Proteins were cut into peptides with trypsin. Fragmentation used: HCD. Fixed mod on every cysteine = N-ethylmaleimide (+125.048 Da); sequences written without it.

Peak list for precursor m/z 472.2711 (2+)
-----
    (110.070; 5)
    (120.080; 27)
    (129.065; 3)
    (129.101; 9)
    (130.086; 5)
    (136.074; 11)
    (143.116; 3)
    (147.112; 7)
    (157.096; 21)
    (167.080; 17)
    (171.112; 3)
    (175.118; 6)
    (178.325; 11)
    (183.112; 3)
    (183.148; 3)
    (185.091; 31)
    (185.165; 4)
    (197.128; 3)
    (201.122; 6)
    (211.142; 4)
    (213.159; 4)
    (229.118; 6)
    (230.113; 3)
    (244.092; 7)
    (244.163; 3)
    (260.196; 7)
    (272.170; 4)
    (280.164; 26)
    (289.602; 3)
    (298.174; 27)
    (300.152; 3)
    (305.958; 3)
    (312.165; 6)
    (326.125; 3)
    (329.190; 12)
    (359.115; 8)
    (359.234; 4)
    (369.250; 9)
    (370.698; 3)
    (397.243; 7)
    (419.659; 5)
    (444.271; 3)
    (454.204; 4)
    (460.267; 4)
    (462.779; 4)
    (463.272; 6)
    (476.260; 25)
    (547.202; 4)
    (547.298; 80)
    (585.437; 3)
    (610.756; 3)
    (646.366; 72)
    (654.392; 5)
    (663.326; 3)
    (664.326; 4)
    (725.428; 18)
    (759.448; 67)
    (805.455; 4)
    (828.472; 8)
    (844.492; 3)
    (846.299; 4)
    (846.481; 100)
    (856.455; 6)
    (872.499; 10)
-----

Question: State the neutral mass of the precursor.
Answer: Applying (m/z − 1.00728) × 2 yields 942.528 Da.

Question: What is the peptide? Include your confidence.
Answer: PSLVAFGPR
Confidence: very strong
Close rivals: n/a

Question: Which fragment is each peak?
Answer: 120.080 [immonium F]; 143.116 [int. VA-CO]; 157.096 [a2]; 167.080 [b2-H2O]; 171.112 [int. VA]; 175.118 [y1]; 183.112 [int. SL-H2O]; 185.091 [b2]; 185.165 [int. LV-CO]; 201.122 [int. SL]; 213.159 [int. LV]; 272.170 [y2]; 280.164 [b3-H2O]; 298.174 [b3]; 312.165 [y3-NH3]; 329.190 [y3]; 369.250 [a4]; 397.243 [b4]; 476.260 [y4]; 547.298 [y5]; 646.366 [y6]; 759.448 [y7]; 828.472 [y8-H2O]; 846.481 [y8]

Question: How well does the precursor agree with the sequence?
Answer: m/z (calc) = 472.2716; error = -1.1 ppm.

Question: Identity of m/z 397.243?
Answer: The ion observed at m/z 397.243 is b4. It represents the first 4 residues (PSLV), charge 1+.

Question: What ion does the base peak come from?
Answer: m/z 846.481 is assigned as y8, that is, the last 8 residues (SLVAFGPR), charge 1+.

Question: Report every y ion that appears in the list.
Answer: y1, y2, y3, y4, y5, y6, y7 and y8.